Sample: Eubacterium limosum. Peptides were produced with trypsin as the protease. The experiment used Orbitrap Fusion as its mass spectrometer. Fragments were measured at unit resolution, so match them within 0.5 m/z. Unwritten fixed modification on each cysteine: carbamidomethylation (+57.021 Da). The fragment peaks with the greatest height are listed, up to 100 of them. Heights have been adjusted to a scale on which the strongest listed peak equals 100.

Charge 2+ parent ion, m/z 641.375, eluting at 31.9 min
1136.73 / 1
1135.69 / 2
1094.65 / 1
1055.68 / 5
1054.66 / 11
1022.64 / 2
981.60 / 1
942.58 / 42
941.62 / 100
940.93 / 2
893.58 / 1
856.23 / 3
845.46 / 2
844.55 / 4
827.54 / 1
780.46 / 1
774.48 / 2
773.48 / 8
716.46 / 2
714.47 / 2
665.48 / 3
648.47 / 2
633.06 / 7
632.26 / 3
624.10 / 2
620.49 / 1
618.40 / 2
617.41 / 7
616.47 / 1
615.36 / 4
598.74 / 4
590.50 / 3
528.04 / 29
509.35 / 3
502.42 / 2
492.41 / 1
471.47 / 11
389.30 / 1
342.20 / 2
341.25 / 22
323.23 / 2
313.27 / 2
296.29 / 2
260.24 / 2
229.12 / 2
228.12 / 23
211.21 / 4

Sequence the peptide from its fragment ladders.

Precursor at m/z 641.375 and 2+, hence neutral mass 1280.735 Da.

y ladder, starting at 19.018 for water plus a proton, read from the C-terminus:
y2 260.24: +241.22 = tentatively K/Q + L/I, order unknown
y3 389.30: +129.06 = E
y4 502.42: +113.12 = L/I
y5 617.41: +114.99 = D
y? 773.48: +156.07 = tentatively R, or G + V, order unknown
y? 844.55: +71.07 = A
y? 941.62: +97.07 = P
y? 1054.66: +113.04 = L/I
Last y -> MH+ (whole peptide): 227.08 = tentatively A + R, or K/Q + V, or L/I + N, order unknown

Reading from the N-terminal end, the b series starts at a proton (1.007):
b2 228.12: +227.11 = tentatively A + R, or K/Q + V, or L/I + N, order unknown
b3 341.25: +113.13 = L/I
b5 509.35: +168.10 = tentatively A + P, order unknown
b? 665.48: +156.13 = tentatively R, or G + V, order unknown
b? 780.46: +114.98 = D
b? 893.58: +113.12 = L/I
b? 1022.64: +129.06 = E
b? 1135.69: +113.05 = L/I
Delta (MH+ - H2O - last b): 128.04 = K/Q

So far the sequence reads <gap 227.11>LPA<gap 156.13>DLEL(K/Q), with masses in place of the unread parts. L = Leu or Ile.

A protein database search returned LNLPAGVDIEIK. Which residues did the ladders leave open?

The gap of 227.11 is LN, calculated 227.127.
The gap of 156.13 is GV, calculated 156.090.
The peptide's calculated mass is 1280.734 Da.

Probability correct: 0.99
Fragment matches: 260.24 = y2, 389.30 = y3, 502.42 = y4, 617.41 = y5, 773.48 = y7, 844.55 = y8, 941.62 = y9, 471.47 = y9^2, 1054.66 = y10, 528.04 = y10^2, 228.12 = b2, 341.25 = b3, 509.35 = b5, 665.48 = b7, 780.46 = b8, 893.58 = b9, 1022.64 = b10, 1135.69 = b11, 211.21 = b2-NH3, 648.47 = b7-NH3, 618.40 = y5 iso1, 774.48 = y7 iso1, 845.46 = y8 iso1, 942.58 = y9 iso1, 1055.68 = y10 iso1, 1136.73 = b11 iso1